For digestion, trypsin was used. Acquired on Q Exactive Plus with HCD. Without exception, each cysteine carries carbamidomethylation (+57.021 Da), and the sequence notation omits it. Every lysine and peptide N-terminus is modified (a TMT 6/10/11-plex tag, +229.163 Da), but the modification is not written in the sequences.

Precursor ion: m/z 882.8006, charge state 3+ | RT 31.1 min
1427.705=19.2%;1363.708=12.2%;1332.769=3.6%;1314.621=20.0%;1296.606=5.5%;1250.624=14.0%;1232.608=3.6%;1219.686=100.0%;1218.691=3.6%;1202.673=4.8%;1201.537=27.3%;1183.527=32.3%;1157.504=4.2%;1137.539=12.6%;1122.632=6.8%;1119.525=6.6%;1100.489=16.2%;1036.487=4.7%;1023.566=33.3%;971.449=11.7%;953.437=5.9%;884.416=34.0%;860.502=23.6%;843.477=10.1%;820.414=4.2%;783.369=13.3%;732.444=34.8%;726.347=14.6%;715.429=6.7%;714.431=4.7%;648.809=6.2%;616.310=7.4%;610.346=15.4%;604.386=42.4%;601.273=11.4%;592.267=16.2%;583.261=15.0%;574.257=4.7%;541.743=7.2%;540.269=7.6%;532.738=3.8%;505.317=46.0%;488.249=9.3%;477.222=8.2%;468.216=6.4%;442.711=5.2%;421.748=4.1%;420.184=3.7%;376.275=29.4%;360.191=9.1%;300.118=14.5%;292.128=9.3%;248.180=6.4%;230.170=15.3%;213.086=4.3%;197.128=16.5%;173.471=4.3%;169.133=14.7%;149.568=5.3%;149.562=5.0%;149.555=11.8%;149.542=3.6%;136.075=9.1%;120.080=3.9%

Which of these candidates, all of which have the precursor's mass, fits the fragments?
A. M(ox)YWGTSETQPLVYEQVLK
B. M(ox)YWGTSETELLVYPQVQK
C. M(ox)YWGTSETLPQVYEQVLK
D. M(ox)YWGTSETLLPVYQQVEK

D (M(ox)YWGTSETLLPVYQQVEK). Number of matched b and y ions: 8 for A, 8 for B, 10 for C and 19 for D.

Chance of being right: 0.99
What each peak is: 136.075 is imm. Y | 169.133 is int PV-CO | 197.128 is int PV | 230.170 is whole tag | 292.128 is int YQ | 360.191 is int PVY | 376.275 is y1 | 420.184 is int YQQ | 421.748 is y5-H2O^2+ | 488.249 is int PVYQ | 505.317 is y2 | 540.269 is b2 | 604.386 is y3 | 610.346 is y8^2+ | 616.310 is int PVYQQ | 714.431 is y4-H2O | 726.347 is b3 | 732.444 is y4 | 783.369 is b4 | 820.414 is b5-CH4SO | 843.477 is y5-NH3 | 860.502 is y5 | 884.416 is b5 | 953.437 is b6-H2O | 971.449 is b6 | 1023.566 is y6 | 1036.487 is b7-CH4SO | 1100.489 is b7 | 1122.632 is y7 | 1137.539 is b8-CH4SO | 1183.527 is b8-H2O | 1201.537 is b8 | 1219.686 is y8 | 1250.624 is b9-CH4SO | 1296.606 is b9-H2O | 1314.621 is b9 | 1332.769 is y9 | 1363.708 is b10-CH4SO | 1427.705 is b10